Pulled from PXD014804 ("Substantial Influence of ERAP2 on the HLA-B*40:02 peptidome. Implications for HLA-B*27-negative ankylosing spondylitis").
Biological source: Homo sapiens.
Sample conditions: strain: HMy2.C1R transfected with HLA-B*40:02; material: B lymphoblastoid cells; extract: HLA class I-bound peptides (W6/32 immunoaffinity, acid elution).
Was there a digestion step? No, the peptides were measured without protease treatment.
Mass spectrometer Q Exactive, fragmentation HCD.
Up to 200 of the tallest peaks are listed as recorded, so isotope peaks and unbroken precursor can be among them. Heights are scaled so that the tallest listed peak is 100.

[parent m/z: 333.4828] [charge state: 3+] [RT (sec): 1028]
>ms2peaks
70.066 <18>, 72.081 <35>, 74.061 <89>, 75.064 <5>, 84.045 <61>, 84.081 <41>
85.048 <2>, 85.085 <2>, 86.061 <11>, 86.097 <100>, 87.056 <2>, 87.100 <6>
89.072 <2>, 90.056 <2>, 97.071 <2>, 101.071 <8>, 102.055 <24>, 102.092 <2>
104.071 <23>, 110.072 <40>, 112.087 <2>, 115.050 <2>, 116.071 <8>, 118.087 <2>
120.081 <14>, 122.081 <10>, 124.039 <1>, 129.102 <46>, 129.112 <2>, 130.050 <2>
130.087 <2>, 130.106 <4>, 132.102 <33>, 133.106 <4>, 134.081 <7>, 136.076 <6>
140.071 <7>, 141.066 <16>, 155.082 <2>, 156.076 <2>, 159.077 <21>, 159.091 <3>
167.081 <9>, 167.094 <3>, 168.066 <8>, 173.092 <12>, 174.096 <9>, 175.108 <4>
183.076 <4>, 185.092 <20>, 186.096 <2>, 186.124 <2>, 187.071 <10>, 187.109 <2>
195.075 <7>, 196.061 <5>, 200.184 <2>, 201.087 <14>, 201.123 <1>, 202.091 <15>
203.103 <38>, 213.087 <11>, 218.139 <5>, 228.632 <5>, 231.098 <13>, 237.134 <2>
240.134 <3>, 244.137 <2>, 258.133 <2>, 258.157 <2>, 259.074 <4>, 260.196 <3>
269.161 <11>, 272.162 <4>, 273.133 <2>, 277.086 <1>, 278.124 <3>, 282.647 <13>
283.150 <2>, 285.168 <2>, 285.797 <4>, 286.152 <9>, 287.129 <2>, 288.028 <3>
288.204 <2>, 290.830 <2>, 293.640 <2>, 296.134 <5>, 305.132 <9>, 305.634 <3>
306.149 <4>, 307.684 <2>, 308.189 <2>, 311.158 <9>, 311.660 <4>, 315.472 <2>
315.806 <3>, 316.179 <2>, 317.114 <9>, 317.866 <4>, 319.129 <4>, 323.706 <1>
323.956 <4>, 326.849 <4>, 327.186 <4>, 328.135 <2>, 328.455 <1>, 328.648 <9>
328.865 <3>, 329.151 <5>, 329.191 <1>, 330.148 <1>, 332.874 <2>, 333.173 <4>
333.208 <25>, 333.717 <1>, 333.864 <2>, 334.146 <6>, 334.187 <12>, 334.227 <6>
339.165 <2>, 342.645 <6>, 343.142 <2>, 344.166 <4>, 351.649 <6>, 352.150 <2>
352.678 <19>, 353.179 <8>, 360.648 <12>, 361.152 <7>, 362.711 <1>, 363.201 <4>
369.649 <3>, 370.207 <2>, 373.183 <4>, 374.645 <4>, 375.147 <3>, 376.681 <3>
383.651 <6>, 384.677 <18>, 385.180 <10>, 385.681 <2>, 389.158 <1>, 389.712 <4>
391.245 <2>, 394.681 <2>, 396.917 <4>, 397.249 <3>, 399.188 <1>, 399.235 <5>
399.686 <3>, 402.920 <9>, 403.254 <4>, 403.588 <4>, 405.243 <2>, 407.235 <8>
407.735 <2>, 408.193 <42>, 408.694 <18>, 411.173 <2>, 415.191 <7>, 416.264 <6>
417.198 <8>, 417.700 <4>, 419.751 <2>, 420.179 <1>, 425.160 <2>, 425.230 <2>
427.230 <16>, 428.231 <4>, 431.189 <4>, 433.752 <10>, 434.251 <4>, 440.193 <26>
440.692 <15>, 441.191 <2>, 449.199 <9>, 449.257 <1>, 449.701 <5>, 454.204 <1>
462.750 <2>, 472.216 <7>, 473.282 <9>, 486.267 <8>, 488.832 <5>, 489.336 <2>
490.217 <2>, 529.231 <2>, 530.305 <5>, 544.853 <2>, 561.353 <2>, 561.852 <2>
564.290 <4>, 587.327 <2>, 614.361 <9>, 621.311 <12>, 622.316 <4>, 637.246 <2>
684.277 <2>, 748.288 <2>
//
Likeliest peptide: TEM[Oxidation]GHGTHL
Assignment confidence: 99%
Intensity explained: 41%
Cleavages seen: 8 of 8
Source protein: Peroxisomal acyl-coenzyme A oxidase 1 (ACOX1, Q15067)
Residues: 139-147
Taxon: Homo sapiens
Precursor neutral mass: 997.427 Da
Matched peaks: a1 (74.061); a1 isotope (75.064); E-H2O immonium (84.045); E-H2O immonium isotope (85.048); L/I immonium (86.097); L/I immonium isotope (87.100); E immonium (102.055); H immonium (110.072); y1 (132.102); y1 isotope (133.106); a2 (203.103); b2-H2O (213.087); b2 (231.098); y2 (269.161); int(HGT-H2O) (278.124); y5++ (282.647); y5++ isotope (283.150); int(HGT) (296.134); y6++ (311.158); y6++ isotope (311.660); y7-CH4SO++ (352.678); y7-CH4SO++ isotope (353.179); y3 (370.207); y7++ (384.677); y7++ isotope (385.180); y7++ 2nd isotope (385.681); y8-CH4SO++ (417.198); y8-CH4SO++ isotope (417.700); y4 (427.230); y4 isotope (428.231); y8-H2O++ (440.193); y8-H2O++ isotope (440.692); y8-H2O++ 2nd isotope (441.191); y8++ (449.199); y8++ isotope (449.701); y5 (564.290); y6 (621.311); y6 isotope (622.316)